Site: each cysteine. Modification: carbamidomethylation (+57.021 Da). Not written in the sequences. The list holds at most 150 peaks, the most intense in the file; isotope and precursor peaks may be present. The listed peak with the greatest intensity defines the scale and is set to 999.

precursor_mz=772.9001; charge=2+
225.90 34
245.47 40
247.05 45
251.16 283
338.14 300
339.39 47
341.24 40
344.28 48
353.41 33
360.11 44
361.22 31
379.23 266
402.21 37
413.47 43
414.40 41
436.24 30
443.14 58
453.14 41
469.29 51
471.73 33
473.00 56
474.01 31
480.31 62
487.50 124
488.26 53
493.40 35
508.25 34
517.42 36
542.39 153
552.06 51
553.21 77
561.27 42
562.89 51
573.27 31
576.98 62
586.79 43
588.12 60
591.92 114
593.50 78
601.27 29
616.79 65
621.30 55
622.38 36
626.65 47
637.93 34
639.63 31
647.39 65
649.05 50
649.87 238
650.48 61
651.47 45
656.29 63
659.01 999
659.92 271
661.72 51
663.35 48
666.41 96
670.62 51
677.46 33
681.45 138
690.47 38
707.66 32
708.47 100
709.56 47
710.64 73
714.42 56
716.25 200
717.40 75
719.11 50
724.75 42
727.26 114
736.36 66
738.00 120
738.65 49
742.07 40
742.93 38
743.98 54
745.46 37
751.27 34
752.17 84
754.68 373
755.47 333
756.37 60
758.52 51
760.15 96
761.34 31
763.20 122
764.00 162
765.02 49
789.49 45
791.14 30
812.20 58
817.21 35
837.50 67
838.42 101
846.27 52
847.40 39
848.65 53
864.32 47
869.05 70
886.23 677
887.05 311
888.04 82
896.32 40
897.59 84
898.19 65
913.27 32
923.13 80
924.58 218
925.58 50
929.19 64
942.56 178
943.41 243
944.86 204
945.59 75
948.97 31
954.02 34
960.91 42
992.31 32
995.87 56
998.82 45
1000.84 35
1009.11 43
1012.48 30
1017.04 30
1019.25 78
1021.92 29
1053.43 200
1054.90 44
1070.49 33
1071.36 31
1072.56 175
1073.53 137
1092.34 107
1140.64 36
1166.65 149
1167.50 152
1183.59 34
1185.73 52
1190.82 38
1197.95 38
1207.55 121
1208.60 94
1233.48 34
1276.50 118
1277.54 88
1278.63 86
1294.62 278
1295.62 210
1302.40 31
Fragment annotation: y2 at 338.14, b2 at 251.16, y11 at 1294.62, b3 at 379.23, y8 at 924.58, y11+i at 1295.62, y9 at 1053.43, prec-H2O^2 at 764.00, y10 at 1166.65, y5 at 681.45, b11 at 1207.55, b6 at 708.47, b11+i at 1208.60, y7 at 837.50, b5 at 621.30, y8+i at 925.58, b6+i at 709.56, y3 at 453.14, b6-H2O at 690.47
Possible sequences: {"LHQLESGVEVDYR": "99%"}
Precursor mass error: +14.6 ppm | Intensity explained: 21% | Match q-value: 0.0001 | Observed mass: 1543.786 Da | Stretches of unproven order: L1-H2, G7-V8, E9-V10, Y12-R13

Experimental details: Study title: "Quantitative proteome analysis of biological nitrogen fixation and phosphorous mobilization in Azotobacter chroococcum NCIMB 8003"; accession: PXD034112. Sample conditions: organism: Azotobacter chroococcum; strain: NCIMB 8003; material: cells. The digesting enzyme was trypsin. Precursors were fragmented using CID; instrument: Orbitrap Fusion. The fragment scans are low resolution (about ±0.5 m/z).